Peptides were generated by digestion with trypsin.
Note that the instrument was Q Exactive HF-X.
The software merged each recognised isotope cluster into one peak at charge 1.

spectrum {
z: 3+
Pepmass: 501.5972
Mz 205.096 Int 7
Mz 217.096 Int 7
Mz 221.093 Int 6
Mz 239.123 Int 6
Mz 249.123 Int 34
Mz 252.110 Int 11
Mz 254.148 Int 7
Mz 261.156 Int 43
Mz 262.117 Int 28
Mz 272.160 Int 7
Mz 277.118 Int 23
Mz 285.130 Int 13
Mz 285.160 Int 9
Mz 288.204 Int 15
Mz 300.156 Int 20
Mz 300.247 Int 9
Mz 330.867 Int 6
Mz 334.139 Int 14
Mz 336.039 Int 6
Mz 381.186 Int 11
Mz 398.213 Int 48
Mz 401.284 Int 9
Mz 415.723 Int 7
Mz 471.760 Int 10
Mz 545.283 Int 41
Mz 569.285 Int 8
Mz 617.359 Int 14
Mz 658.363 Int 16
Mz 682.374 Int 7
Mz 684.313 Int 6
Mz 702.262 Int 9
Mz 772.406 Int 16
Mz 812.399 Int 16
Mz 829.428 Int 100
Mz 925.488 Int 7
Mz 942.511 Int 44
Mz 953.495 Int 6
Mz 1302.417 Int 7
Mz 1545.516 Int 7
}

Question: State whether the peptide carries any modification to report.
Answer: No, none.

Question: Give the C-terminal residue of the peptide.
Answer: That is lysine (K).

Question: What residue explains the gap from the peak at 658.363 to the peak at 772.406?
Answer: A difference of 114.043 is observed; it matches asparagine (N), residue mass 114.043.

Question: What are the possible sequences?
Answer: GGFEGLLGNLFHNK
ID confidence: firm

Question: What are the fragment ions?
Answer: 205.10 GF internal, 249.12 FE-CO internal, 252.11 HN internal, 261.16 y2, 262.12 b3, 277.12 FE internal, 300.16 EGL internal, 334.14 GFE internal, 381.19 y3-NH3, 398.21 y3, 471.76 y8^2, 545.28 y4, 658.36 y5, 772.41 y6, 812.40 y7-NH3, 829.43 y7, 925.49 y8-NH3, 942.51 y8